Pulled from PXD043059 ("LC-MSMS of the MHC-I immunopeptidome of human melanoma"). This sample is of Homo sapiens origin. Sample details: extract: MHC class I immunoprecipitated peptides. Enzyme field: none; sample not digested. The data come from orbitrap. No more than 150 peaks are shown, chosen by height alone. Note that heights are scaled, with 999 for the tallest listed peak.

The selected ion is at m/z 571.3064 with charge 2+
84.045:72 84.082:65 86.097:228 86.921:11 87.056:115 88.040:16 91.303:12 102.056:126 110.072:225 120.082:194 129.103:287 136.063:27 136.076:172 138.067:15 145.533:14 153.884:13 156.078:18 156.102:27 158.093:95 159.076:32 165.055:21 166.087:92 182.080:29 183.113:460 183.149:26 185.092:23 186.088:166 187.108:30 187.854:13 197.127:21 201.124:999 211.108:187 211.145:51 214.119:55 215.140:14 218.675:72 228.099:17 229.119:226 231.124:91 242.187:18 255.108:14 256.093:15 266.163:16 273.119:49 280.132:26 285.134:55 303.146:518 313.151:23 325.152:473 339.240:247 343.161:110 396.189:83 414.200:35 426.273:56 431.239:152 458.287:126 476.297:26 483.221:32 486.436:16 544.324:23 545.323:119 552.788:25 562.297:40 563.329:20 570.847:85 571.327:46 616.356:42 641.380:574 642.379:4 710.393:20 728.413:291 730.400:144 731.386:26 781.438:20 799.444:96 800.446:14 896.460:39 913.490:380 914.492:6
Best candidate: EVNASPLKHF, high, 99%
Elemental formula: C52H80N14O15; Monoisotopic mass: 1140.5928 Da; Share of listed intensity explained: 75%; Cleavages seen: 8 of 9; Protein's organism: Homo sapiens; Precursor neutral mass: 1140.598 Da; Residues the ladder does not order: E1-V2
Annotated peaks: 84.045 E-H2O immonium; 84.082 K-NH3 immonium; 86.097 L/I immonium; 87.056 N immonium; 102.056 a1; 110.072 H immonium; 120.082 F immonium; 158.093 int NA-CO; 159.076 int AS; 166.087 y1; 183.149 int PL-CO; 185.092 int SP; 186.088 int NA; 201.124 a2; 211.108 b2-H2O; 211.145 int PL; 214.119 int VN; 229.119 b2; 242.187 int LK; 255.108 int NAS-H2O; 266.163 int KH; 273.119 int NAS; 285.134 y2-H2O; 303.146 y2; 325.152 b3-H2O; 339.240 int PLK; 343.161 b3; 396.189 b4-H2O; 414.200 b4; 426.273 int SPLK; 431.239 y3; 476.297 int PLKH; 483.221 b5-H2O; 544.324 y4; 562.297 parent-H2O²⁺; 641.380 y5; 642.379 y5 isotope; 710.393 y6-H2O; 728.413 y6; 781.438 y7-H2O; 799.444 y7; 800.446 y7 isotope; 896.460 y8-NH3; 913.490 y8; 914.492 y8 isotope